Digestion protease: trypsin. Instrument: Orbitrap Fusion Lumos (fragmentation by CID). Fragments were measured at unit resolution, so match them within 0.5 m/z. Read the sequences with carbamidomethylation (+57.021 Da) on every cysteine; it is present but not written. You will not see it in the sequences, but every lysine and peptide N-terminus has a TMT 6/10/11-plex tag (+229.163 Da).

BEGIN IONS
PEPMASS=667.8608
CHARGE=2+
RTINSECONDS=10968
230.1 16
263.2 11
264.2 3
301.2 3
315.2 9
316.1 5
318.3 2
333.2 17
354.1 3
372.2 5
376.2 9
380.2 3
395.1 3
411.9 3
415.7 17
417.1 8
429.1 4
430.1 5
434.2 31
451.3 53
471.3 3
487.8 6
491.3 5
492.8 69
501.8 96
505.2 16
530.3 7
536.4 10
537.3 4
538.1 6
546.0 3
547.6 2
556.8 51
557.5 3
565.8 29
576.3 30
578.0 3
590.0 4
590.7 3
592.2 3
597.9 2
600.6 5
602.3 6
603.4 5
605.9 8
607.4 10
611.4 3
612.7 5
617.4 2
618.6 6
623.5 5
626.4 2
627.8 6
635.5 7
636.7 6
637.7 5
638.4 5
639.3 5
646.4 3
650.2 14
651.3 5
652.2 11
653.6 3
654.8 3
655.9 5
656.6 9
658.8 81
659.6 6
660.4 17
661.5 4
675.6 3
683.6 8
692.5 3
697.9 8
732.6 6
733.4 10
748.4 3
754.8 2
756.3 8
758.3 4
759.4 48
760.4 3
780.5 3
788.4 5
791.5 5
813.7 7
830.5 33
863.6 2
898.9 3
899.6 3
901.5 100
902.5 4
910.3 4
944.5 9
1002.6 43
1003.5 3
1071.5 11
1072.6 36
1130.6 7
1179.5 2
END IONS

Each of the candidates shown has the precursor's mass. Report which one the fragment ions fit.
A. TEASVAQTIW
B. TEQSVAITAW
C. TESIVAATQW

The peptide is TESIVAATQW (C). Series b and y, matched ions: 5 for A, 3 for B and 13 for C.

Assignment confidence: 0.99
Fragment matches:
901.5	b7
658.8	precursor-H2O^2
759.4	b5
1002.6	b8
830.5	b6
434.2	y3
576.3	y5
333.2	y2
660.4	b4
505.2	y4
315.2	y2-H2O
417.1	y3-NH3
1130.6	b9
788.4	y7
661.5	b4 13C
902.5	b7 13C
1003.5	b8 13C
760.4	b5 13C